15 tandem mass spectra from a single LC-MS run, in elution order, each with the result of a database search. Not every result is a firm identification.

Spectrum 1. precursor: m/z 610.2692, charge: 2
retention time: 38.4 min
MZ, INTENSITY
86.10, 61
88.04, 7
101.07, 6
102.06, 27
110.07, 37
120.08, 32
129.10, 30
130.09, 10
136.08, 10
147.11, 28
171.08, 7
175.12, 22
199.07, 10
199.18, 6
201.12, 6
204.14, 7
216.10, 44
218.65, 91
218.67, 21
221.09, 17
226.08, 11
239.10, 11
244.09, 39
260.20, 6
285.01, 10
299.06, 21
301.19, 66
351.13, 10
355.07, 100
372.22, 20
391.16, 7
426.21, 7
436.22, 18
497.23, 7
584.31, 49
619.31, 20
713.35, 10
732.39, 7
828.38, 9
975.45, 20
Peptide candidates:
1. NEFDEPDAPGK selected as M+1 | 99%
Formula: C52H75N13O21
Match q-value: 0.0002
Neutral mass: 1218.524 Da (M+1 peak)
What each peak is:
147.11,y1+
204.14,y2+
301.19,y3+
372.22,y4+
584.31,y6+
713.35,y7+
828.38,y8+
975.45,y9+
244.09,b2+
391.16,b3+
129.10,y1-H2O+
130.09,y1-NH3+
226.08,b2-H2O+
216.10,a2+
88.04,imm D
102.06,imm E
120.08,imm F

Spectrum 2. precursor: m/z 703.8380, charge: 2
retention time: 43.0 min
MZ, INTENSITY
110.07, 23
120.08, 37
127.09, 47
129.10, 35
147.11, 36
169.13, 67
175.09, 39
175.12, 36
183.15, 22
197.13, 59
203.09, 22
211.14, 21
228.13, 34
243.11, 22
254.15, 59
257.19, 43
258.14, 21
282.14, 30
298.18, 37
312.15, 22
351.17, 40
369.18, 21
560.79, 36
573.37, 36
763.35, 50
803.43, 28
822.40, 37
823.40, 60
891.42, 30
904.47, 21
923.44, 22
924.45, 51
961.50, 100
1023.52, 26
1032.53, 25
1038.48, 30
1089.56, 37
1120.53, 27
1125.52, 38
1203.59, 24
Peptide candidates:
1. AMNGAGTDDATLIR selected as M+1 | 65%
2. AMN[Deamidated]GAGTDDATLIR | 35%
Neutral mass: 1405.661 Da (M+1 peak)
What each peak is, assuming the first:
175.12,y1+
573.37,y5+
803.43,y7+
904.47,y8+
961.50,y9+
1032.53,y10+
1089.56,y11+
1203.59,y12+
203.09,b2+
175.09,a2+
243.11,internal NGA

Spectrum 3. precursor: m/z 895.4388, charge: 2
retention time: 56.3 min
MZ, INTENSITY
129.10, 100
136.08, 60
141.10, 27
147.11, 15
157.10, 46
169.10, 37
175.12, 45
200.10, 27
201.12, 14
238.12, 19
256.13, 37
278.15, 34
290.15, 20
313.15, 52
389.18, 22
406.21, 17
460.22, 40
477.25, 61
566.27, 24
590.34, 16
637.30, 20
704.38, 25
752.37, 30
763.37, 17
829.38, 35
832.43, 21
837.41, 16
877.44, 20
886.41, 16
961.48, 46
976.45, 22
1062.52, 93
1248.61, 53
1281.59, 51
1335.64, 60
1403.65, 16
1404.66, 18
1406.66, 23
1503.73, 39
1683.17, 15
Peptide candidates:
1. GVEPASWTEQNIAQMK selected as M+1 | 99%
Formula: C77H121N21O26S
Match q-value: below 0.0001
Neutral mass: 1788.863 Da (M+1 peak)
What each peak is:
147.11,y1+
278.15,y2+
406.21,y3+
477.25,y4+
590.34,y5+
704.38,y6+
832.43,y7+
961.48,y8+
1062.52,y9+
1248.61,y10+
1335.64,y11+
1406.66,y12+
1503.73,y13+
752.37,y13++
157.10,b2+
389.18,y3-NH3+
460.22,y4-NH3+
129.10,a2+
141.10,internal PA-CO
169.10,internal PA
200.10,internal AQ
238.12,internal PAS-H2O
256.13,internal PAS

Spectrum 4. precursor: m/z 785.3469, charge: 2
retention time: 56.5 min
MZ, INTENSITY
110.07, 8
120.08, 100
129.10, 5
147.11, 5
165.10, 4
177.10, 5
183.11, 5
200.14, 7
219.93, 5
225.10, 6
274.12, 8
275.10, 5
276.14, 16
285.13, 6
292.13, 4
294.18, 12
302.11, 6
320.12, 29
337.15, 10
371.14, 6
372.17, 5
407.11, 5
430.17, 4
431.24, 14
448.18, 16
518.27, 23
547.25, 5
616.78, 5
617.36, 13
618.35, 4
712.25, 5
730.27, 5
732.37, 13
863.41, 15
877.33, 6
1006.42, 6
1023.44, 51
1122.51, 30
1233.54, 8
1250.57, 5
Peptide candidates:
1. DGFQVC[Carbamidomethyl]MDVSHFK | 99%
Formula: C68H100N18O21S2
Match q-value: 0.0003
Neutral mass: 1568.679 Da
What each peak is:
147.11,y1+
294.18,y2+
431.24,y3+
518.27,y4+
732.37,y6+
863.41,y7+
1023.44,y8+
1122.51,y9+
1250.57,y10+
320.12,b3+
448.18,b4+
547.25,b5+
129.10,y1-H2O+
1006.42,y8-NH3+
1233.54,y10-NH3+
616.78,y10-H2O++
302.11,b3-H2O+
430.17,b4-H2O+
292.13,a3+
225.10,internal SH
276.14,internal FQ
285.13,internal HF
407.11,internal C[Carbamidomethyl]MD
110.07,imm H
120.08,imm F

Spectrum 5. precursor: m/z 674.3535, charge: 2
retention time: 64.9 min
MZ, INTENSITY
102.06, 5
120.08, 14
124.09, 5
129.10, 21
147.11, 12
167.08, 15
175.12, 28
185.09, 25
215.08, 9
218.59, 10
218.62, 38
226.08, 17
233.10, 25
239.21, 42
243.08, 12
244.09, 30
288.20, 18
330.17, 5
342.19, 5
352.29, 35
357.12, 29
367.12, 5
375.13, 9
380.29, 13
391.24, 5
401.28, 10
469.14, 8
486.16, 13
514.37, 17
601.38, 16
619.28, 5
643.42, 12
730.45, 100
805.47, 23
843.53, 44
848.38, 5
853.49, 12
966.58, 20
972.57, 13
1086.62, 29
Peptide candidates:
1. EMNEISELILR selected as M+1 | 99%
Formula: C57H99N15O20S
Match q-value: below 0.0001
Neutral mass: 1346.692 Da (M+1 peak)
What each peak is:
175.12,y1+
288.20,y2+
401.28,y3+
514.37,y4+
643.42,y5+
730.45,y6+
843.53,y7+
972.57,y8+
1086.62,y9+
375.13,b3+
243.08,b2-H2O+
357.12,b3-H2O+
486.16,b4-H2O+
102.06,a1+
233.10,a2+
226.08,internal NE-H2O
244.09,internal NE
330.17,internal EIS

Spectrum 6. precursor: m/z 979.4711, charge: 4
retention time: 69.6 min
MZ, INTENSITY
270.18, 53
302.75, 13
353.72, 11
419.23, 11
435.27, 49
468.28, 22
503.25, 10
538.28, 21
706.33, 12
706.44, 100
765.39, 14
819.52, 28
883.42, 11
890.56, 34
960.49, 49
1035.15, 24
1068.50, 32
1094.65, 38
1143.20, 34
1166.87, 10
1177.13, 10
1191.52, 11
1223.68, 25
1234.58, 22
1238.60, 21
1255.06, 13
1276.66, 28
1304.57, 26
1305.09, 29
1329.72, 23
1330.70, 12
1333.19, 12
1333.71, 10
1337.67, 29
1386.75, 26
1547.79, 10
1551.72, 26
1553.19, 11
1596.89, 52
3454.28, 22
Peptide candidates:
1. VLTTAPEVPFHLVEC[Carbamidomethyl]PFPRPC[Carbamidomethyl]GDDFEAEAAAAEAAK selected as M+2 | 60%
Neutral mass: 3913.855 Da (M+2 peak)
What each peak is:
1255.06,y23++
1304.57,y24++
1551.72,y28++
1143.20,y31+++
1166.87,y32+++
468.28,b5-H2O+
960.49,b17-H2O++

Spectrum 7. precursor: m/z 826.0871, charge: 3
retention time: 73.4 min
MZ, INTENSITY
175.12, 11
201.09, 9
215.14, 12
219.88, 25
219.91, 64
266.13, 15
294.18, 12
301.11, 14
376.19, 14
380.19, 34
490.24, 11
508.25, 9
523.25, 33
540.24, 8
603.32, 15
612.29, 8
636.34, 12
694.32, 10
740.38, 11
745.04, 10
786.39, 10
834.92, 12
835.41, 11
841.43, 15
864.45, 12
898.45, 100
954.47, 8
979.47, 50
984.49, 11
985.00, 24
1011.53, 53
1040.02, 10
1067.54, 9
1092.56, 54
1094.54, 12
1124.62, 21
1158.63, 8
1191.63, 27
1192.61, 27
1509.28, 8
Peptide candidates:
1. EIHQWLSEAEQLLGTHNLSGGR selected as M+1 | 98%
Formula: C107H167N33O35
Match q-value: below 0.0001
Neutral mass: 2475.239 Da (M+1 peak)
What each peak is:
175.12,y1+
376.19,y4+
603.32,y6+
740.38,y7+
841.43,y8+
898.45,y9+
1011.53,y10+
1124.62,y11+
834.92,y16++
984.49,y18++
745.04,y20+++
380.19,b3+
508.25,b4+
694.32,b5+
1094.54,b9+
612.29,b10++
1040.02,y19-NH3++
490.24,b4-H2O+
985.00,b17-H2O++
215.14,a2+
201.09,internal EA
266.13,internal HQ

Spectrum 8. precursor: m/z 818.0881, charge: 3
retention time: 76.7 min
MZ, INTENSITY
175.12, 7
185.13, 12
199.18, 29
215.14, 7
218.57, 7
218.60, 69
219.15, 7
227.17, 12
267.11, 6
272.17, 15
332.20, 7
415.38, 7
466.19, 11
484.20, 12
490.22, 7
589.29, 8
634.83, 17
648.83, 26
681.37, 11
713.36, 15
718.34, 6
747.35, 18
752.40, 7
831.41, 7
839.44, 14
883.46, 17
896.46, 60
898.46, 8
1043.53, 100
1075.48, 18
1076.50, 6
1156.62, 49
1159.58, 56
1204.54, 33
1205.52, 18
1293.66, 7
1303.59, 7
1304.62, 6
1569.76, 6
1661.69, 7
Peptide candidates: no peptide assigned
Neutral mass: 2451.242 Da

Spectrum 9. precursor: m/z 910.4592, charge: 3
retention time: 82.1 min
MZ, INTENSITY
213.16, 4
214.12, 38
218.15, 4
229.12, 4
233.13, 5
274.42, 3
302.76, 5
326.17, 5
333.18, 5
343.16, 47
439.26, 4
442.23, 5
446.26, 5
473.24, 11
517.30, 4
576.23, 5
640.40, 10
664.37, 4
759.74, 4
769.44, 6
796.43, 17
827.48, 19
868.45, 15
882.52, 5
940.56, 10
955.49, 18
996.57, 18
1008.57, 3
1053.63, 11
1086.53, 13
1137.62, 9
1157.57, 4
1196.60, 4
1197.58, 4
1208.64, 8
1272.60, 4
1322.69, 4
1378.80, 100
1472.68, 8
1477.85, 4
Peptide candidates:
1. KDALLVEINPYAEDAMSGFFALDAK selected as M+1 | 99%
Formula: C124H190N28O39S
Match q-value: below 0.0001
Neutral mass: 2728.356 Da (M+1 peak)
What each peak is:
218.15,y2+
333.18,y3+
446.26,y4+
517.30,y5+
664.37,y6+
868.45,y8+
955.49,y9+
1086.53,y10+
1157.57,y11+
1272.60,y12+
1472.68,y14+
640.40,b6+
769.44,b7+
882.52,b8+
996.57,b9+
576.23,internal PYAED

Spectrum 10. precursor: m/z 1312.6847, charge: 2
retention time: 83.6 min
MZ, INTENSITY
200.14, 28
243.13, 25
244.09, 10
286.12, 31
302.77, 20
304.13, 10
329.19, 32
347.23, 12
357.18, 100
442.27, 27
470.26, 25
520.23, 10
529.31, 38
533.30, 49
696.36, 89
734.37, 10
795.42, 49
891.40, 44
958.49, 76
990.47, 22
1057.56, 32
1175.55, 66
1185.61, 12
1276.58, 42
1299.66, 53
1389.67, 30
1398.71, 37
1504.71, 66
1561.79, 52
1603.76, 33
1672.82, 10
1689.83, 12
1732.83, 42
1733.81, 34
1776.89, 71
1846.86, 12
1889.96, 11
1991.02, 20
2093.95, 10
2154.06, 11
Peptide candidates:
1. IENIYTLSQYVNQVYVYGESLK selected as M+1 | 90%
Formula: C121H183N27O38
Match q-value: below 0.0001
Neutral mass: 2623.355 Da (M+1 peak)
What each peak is:
347.23,y3+
533.30,y5+
696.36,y6+
795.42,y7+
958.49,y8+
1057.56,y9+
1185.61,y10+
1299.66,y11+
1398.71,y12+
1561.79,y13+
1689.83,y14+
1776.89,y15+
1889.96,y16+
1991.02,y17+
2154.06,y18+
243.13,b2+
357.18,b3+
470.26,b4+
734.37,b6+
1672.82,y14-NH3+
442.27,a4+
244.09,internal EN

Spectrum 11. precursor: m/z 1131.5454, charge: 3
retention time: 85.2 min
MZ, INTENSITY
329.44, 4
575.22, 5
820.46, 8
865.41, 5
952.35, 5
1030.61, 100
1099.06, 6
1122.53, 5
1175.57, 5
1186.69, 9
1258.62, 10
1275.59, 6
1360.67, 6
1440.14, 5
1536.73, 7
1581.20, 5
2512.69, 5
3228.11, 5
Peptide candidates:
1. FC[Carbamidomethyl]TPASQC[Carbamidomethyl]PIIDPAWEDSEGVPISAILFGGR selected as M+2 | 60%
Neutral mass: 3391.614 Da (M+2 peak)
What each peak is:
820.46,y8+
1030.61,y10+
1186.69,y12+
952.35,b8+
1275.59,b11+

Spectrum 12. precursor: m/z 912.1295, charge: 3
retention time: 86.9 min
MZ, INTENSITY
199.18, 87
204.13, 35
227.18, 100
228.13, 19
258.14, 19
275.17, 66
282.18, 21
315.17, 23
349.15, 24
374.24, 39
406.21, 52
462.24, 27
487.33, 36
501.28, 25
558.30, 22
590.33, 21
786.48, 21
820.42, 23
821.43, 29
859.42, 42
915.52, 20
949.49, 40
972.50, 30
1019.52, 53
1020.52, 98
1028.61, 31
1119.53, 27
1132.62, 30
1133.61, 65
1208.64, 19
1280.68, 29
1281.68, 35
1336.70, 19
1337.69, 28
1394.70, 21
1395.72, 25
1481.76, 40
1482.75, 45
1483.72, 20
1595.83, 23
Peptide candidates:
1. IPALYEGDLM[Oxidation]NEDEVLEWLLVQK selected as M+1 | 85%
Formula: C124H193N27O40S
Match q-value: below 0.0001
Neutral mass: 2733.367 Da (M+1 peak)
What each peak is:
275.17,y2+
374.24,y3+
487.33,y4+
786.48,y6+
915.52,y7+
1028.61,y8+
282.18,b3+
859.42,b8+
972.50,b9+
1119.53,b10+
258.14,y2-NH3+

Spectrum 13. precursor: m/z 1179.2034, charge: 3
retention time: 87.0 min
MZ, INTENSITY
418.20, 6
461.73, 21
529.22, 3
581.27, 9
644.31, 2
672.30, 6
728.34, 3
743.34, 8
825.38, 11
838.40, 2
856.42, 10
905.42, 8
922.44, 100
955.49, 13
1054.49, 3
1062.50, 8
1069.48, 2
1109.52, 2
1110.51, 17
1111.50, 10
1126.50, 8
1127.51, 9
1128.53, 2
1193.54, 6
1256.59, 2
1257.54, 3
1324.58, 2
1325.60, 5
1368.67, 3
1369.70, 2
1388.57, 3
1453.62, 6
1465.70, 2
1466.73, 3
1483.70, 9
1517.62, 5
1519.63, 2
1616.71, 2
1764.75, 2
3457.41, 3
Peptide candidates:
1. EIEHYALVGDQLDWTFVEMMGM[Oxidation]PPFYNER selected as M+2 | 90%
2. EIEHYALVGDQLDWTFVEMM[Oxidation]GMPPFYNER selected as M+2 | 10%
Formula: C160H229N37O48S3
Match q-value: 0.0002
Neutral mass: 3534.588 Da (M+2 peak)
What each peak is, assuming the first:
418.20,y3+
581.27,y4+
728.34,y5+
825.38,y6+
922.44,y7+
461.73,y7++
1069.48,y8+
1126.50,y9+
1257.54,y10+
1388.57,y11+
1517.62,y12+
1616.71,y13+
672.30,b5+
743.34,b6+
856.42,b7+
955.49,b8+
1368.67,b12+
1483.70,b13+
905.42,y7-NH3+
1062.50,y9-CH4SO+
1193.54,y10-CH4SO+
1324.58,y11-CH4SO+
1453.62,y12-CH4SO+
838.40,b7-H2O+
1109.52,b10-H2O+
1465.70,b13-H2O+
1127.51,y9+ isotope
1325.60,y11-CH4SO+ isotope

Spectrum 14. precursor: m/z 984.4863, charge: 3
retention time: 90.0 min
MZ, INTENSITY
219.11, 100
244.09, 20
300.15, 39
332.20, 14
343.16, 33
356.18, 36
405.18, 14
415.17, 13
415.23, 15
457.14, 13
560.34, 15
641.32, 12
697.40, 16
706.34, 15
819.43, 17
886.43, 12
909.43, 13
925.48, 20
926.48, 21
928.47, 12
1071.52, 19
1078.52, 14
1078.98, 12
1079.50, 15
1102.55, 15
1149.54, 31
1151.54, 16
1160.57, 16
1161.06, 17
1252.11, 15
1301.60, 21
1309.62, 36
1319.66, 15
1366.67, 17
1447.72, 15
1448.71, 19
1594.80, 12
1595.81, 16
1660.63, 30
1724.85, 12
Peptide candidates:
1. FAIDALDTLEHEFEFFVNNHNVTVK selected as M+2 | 85%
Formula: C136H197N33O41
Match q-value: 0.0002
Neutral mass: 2950.437 Da (M+2 peak)
What each peak is:
560.34,y5+
697.40,y6+
925.48,y8+
1447.72,y12+
1594.80,y13+
1102.55,y18++
1252.11,y21++
1309.62,y22++
219.11,b2+
332.20,b3+
1151.54,y19-NH3++
1071.52,b10-H2O+
300.15,internal AID
926.48,y8+ isotope
1595.81,y13+ isotope

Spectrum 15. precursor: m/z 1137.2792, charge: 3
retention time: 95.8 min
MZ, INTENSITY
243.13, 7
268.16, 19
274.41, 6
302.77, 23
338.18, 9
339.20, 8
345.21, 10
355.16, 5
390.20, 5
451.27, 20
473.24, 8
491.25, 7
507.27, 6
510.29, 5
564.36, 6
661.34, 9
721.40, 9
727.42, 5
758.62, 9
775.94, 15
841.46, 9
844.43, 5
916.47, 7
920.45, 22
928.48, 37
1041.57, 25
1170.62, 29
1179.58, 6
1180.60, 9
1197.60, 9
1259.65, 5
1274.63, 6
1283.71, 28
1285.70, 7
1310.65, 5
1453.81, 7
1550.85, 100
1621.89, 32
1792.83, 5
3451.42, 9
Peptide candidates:
1. EIFTPIQEQTASLQTVAPGLLELSNYILYR selected as M+2 | 98%
Formula: C156H247N37O48
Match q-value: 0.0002
Neutral mass: 3408.816 Da (M+2 peak)
What each peak is:
338.18,y2+
451.27,y3+
564.36,y4+
727.42,y5+
841.46,y6+
928.48,y7+
1041.57,y8+
1170.62,y9+
1283.71,y10+
1453.81,y12+
1550.85,y13+
775.94,y13++
1621.89,y14+
243.13,b2+
390.20,b3+
491.25,b4+
473.24,b4-H2O+
268.16,internal VAP
339.20,internal PIQ
510.29,internal PGLLE

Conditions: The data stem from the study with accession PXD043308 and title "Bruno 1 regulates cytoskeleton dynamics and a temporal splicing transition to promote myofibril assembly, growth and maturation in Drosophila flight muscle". Sample organism: Drosophila melanogaster. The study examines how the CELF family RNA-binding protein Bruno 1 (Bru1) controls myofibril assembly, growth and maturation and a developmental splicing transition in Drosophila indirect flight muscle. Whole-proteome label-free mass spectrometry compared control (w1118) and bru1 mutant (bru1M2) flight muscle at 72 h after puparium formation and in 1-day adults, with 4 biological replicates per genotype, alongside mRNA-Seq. Sample details: material: flight muscle. The sample was digested using trypsin. Measured on Q Exactive HF (HCD).